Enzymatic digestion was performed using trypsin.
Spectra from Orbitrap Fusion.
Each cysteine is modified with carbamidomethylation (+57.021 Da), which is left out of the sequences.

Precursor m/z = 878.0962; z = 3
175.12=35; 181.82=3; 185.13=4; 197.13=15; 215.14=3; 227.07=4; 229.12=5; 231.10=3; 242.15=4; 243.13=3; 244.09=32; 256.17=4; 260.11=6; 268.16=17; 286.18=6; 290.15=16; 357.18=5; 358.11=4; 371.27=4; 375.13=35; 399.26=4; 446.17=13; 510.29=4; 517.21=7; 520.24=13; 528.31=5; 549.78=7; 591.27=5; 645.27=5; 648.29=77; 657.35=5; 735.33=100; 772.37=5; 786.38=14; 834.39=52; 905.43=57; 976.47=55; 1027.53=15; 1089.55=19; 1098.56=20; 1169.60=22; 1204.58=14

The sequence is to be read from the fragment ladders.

The neutral mass is 2631.267 Da for the 3+ precursor at m/z 878.0962.

We read the y series from the C-terminus, starting from water plus a proton (19.018):
y1 175.12: +156.10 = R
y2 290.15: +115.03 = D
y4 520.24: +230.09 = a gap (could be E + T, or M + V, in either order)
y5 591.27: +71.03 = A
y6 648.29: +57.02 = G
y7 735.33: +87.04 = S
y8 834.39: +99.06 = V
y9 905.43: +71.04 = A
y10 976.47: +71.04 = A
y11 1089.55: +113.08 = L/I
y12 1204.58: +115.03 = D
From the last y ion to the intact peptide (MH+): 1427.69 = an open gap

b series, N-terminal residue first, counted from a proton (1.007):
b2 215.14: +214.13 = a gap (could be L/I + T, in either order)
b3 286.18: +71.04 = A
b4 399.26: +113.08 = L/I
b5 528.31: +129.05 = E
b6 657.35: +129.04 = E
b7 786.38: +129.03 = E
b9 1027.53: +241.15 = a gap (could be L/I + Q, in either order)
b10 1098.56: +71.03 = A
b11 1169.60: +71.04 = A

Given the precursor mass, the b ion at 1169.60 and the y ion at 1204.58 break bonds that are 259.10 apart: a gap (could be C(+57.02) + V, or M + Q, in either order)

Putting the steps together: (214.13 Da)ALEEE(241.15 Da)AA(259.10 Da)DLAAVSGA(230.09 Da)DR. This is not a full sequence. L = Leu or Ile.

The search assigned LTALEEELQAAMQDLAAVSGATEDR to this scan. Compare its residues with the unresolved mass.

The gap of 214.13 is LT, calculated 214.132.
The gap of 241.15 is LQ, calculated 241.143.
The gap of 259.10 is MQ, calculated 259.099.
The gap of 230.09 is TE, calculated 230.090.
The whole peptide comes to 2631.270 Da, against 2631.267 measured.

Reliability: very high
Fragment assignments: 175.12 (y1), 185.13 (internal-AL), 197.13 (b2-H2O), 215.14 (b2), 229.12 (internal-DL), 231.10 (internal-TE), 242.15 (internal-LQ), 243.13 (internal-LE), 244.09 (internal-QD), 256.17 (internal-LAA), 260.11 (internal-MQ), 268.16 (b3-H2O), 286.18 (b3), 290.15 (y2), 357.18 (internal-QDL), 371.27 (a4), 375.13 (internal-MQD), 399.26 (b4), 446.17 (internal-AMQD), 510.29 (b5-H2O), 520.24 (y4), 528.31 (b5), 591.27 (y5), 648.29 (y6), 657.35 (b6), 735.33 (y7), 786.38 (b7), 834.39 (y8), 905.43 (y9), 976.47 (y10), 1027.53 (b9), 1089.55 (y11), 1098.56 (b10), 1169.60 (b11), 1204.58 (y12)